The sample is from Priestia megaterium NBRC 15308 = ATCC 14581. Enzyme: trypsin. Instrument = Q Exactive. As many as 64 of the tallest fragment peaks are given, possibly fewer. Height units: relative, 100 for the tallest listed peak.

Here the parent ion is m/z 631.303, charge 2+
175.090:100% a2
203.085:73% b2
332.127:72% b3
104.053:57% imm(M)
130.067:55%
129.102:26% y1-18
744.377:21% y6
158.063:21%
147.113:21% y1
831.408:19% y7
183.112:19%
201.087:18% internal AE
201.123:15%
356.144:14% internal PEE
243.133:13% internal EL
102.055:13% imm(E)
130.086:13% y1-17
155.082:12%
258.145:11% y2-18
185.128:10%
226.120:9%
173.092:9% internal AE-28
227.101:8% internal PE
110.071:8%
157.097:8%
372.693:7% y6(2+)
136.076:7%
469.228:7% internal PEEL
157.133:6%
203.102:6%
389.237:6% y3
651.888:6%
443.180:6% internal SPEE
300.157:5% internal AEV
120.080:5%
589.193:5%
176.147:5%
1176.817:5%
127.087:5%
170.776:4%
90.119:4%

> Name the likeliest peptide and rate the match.
MAEVSPEELEK - very high

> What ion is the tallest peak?
The signal at m/z 175.090 is annotated a2: the first 2 residues (MA), charge 1+, minus CO.